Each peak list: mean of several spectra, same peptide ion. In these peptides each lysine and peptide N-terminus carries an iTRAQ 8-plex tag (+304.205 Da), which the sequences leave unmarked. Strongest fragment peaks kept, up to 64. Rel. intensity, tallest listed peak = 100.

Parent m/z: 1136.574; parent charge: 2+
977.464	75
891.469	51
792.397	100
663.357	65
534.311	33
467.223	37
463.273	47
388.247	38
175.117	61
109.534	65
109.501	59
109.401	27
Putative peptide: TGAEEVYQLGPLNEYER - secure, 99%
Formula: C93[13C]7H154N25[15N]O34
Theoretical neutral mass: 2271.1326 Da
Intensity explained: 71%
Cleavages seen: 8 of 16
Taxon: Arabidopsis thaliana
Fragment ions:
977.464	75 y8
891.469	51 b6
792.397	100 b5
663.357	65 b4
534.311	33 b3
467.223	37 y3
463.273	47 b2
388.247	38 unassigned
175.117	61 y1
109.534	65 unassigned
109.501	59 unassigned
109.401	27 unassigned

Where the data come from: Species of origin: Arabidopsis thaliana. Tandem mass spectra were obtained by HCD.